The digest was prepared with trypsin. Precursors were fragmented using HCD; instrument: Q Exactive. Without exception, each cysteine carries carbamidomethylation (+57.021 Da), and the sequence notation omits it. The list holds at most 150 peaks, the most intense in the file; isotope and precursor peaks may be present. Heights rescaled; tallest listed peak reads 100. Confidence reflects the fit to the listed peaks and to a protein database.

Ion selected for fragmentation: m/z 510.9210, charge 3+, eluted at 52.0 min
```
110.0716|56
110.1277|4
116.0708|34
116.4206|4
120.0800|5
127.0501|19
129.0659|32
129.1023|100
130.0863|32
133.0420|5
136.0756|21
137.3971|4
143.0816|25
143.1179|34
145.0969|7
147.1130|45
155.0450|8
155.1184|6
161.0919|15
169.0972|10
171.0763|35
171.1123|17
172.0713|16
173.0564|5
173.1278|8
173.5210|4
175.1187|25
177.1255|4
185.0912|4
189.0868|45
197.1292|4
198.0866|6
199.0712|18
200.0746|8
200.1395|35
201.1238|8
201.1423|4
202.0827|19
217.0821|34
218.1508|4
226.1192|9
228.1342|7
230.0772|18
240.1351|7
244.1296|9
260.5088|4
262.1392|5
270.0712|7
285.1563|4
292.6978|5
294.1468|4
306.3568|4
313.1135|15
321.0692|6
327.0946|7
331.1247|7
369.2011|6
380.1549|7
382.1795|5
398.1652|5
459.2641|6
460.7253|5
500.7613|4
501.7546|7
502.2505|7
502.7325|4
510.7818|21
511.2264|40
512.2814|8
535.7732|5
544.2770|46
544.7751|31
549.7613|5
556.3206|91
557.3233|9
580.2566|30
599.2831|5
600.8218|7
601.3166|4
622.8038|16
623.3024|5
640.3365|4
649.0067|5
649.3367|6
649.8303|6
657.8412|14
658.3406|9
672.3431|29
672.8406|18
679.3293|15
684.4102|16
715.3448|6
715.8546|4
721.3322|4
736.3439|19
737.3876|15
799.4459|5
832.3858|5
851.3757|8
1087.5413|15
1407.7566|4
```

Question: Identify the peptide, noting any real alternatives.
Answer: TDNISNSDKPGNLR
Conf.: 99%
Competing matches: n/a

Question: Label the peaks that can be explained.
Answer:
mz,ion
175.1187,y1
189.0868,a2
199.0712,b2-H2O
217.0821,b2
285.1563,internal GNL
313.1135,b3-H2O
331.1247,b3
459.2641,y4
500.7613,y9++
544.2770,y10++
544.7751,y10++ 13C
556.3206,y5
557.3233,y5 13C
600.8218,y11++
657.8412,y12++
658.3406,y12++ 13C
684.4102,y6
715.3448,y13++
799.4459,y7
1087.5413,y10

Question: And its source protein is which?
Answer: Caspase family p20 domain-containing protein (TRIADDRAFT_30262, B3S772, Trichoplax adhaerens), residues 95 to 108.

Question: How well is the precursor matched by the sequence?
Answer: Error in ppm: -1.5 (calculated m/z 510.9217).

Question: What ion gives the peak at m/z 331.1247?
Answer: The ion observed at m/z 331.1247 is b3. It represents the first 3 residues (TDN), charge 1+.